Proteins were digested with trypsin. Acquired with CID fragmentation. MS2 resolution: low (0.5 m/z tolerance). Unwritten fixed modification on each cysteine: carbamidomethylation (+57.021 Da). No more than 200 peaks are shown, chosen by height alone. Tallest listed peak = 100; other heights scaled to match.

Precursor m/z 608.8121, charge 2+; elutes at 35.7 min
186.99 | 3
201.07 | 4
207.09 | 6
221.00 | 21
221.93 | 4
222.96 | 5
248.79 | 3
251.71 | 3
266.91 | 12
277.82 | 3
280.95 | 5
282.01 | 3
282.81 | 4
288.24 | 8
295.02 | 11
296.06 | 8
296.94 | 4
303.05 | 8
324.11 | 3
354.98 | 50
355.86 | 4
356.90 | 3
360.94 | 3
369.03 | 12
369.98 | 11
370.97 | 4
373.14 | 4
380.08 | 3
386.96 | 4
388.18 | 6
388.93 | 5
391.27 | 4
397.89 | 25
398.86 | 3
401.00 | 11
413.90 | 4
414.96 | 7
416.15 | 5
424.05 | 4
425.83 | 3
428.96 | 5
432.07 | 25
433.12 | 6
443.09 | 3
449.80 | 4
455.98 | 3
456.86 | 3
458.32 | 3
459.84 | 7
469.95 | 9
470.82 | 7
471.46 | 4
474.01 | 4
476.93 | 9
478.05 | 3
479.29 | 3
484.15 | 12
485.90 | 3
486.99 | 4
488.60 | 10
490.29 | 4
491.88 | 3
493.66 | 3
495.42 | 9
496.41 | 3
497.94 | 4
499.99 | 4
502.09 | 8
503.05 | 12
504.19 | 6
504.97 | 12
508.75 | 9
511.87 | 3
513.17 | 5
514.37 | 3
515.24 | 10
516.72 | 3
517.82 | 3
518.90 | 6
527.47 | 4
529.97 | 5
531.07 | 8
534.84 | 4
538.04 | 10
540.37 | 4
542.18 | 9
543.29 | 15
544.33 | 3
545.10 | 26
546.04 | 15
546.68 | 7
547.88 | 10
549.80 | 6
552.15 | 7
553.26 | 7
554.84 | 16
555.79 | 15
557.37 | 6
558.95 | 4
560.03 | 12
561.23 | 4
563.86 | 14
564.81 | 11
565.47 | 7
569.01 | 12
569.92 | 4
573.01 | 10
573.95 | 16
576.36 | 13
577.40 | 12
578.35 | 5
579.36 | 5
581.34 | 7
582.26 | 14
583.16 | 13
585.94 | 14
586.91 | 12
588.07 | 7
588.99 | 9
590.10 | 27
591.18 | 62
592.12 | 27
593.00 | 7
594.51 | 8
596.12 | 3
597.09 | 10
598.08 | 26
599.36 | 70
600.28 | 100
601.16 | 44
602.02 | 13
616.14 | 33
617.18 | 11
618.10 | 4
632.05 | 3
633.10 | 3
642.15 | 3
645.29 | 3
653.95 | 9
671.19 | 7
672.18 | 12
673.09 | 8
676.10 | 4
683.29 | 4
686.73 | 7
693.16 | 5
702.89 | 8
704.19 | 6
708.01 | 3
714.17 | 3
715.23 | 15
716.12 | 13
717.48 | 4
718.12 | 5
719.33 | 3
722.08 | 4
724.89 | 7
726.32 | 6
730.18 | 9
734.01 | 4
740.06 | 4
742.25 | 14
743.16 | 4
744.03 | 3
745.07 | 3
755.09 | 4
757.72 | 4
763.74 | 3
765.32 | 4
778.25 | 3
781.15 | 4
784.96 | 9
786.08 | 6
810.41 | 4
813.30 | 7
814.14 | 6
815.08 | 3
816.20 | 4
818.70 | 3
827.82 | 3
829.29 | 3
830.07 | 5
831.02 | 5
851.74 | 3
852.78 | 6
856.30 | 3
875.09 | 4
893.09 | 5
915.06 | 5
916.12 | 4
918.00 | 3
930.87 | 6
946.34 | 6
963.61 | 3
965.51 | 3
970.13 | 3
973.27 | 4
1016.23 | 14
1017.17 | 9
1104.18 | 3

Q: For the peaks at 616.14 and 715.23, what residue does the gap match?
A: With a residue mass of 99.07, valine (V) matches the gap of 99.09.

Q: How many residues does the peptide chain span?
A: Residue count: 11.

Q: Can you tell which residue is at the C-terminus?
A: Residue: arginine (R).

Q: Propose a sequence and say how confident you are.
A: ISADDVALEQR (99%)

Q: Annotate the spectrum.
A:
303.05: y2
369.03: b4-18
386.96: b4
432.07: y3
433.12: y3 isotope
502.09: b5
508.75: y9^2
545.10: y4
599.36: precursor-18^2
616.14: y5
617.18: y5 isotope
672.18: b7
715.23: y6
1016.23: y9
1017.17: y9 isotope